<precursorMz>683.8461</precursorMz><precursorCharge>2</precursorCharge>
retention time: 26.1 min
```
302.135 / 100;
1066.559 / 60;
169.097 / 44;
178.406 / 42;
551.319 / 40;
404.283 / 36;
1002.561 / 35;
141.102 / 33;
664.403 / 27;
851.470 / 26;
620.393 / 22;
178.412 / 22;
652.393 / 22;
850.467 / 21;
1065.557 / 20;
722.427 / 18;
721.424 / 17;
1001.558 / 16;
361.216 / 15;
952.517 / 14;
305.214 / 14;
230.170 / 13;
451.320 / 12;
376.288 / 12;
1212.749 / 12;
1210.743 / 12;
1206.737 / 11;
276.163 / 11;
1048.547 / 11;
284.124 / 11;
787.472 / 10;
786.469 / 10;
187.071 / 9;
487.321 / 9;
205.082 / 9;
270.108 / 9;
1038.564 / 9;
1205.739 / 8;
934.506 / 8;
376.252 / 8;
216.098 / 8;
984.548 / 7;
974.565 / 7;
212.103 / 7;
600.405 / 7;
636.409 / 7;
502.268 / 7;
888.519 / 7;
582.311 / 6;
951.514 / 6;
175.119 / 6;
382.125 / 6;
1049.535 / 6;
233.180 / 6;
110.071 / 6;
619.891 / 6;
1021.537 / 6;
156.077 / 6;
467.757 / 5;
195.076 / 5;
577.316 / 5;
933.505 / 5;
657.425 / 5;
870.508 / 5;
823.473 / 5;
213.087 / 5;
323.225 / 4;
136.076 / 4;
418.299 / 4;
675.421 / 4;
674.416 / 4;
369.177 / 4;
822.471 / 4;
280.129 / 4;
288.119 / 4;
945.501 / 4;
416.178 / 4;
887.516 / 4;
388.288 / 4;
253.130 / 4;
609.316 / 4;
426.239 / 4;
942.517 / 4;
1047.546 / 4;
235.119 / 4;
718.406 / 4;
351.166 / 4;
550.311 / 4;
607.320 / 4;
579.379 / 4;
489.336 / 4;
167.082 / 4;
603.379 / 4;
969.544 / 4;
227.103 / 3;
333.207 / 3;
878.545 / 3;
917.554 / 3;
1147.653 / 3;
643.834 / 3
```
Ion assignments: 205.082: y2, 302.135: y3, 416.178: y4, 404.283: b1, 551.319: b2, 664.403: b3, 721.424: b4, 850.467: b5, 951.514: b6, 1065.557: b7, 187.071: y2-H2O, 284.124: y3-H2O, 487.321: b2-CH4SO, 600.405: b3-CH4SO, 657.425: b4-CH4SO, 786.469: b5-CH4SO, 887.516: b6-CH4SO, 933.505: b6-H2O, 1001.558: b7-CH4SO, 1047.546: b7-H2O, 376.288: a1, 636.409: a3, 822.471: a5, 270.108: internal-GET-H2O, 288.119: internal-GET, 305.214: tag ion, 823.473: a5 isotope
Assignment: [TMTpro]-VM[Oxidation]LGETNPAD (confidence 0.99)
Elemental formula: C51[13C]7H96N12[15N]2O21S
Calculated mass: 1365.6771 Da
Precursor mass error: +0.4 ppm
Backbone bonds with an ion: 8 of 9
Specificity: one end was not made by the enzyme
Order not shown by the fragments: A9-D10

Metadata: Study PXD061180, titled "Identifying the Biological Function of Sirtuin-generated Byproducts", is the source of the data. Species: Homo sapiens. Sample details: strain: HCT116; material: cell lysate; extract: soluble fraction after 48-58 °C heat gradient; multiplexed treatments: water control, O-acetyl-ADP-ribose, ADP-ribose, nicotinamide, NAD, AMP (1 mM each). The sample was digested using trypsin. Setup: Orbitrap Fusion Lumos, HCD.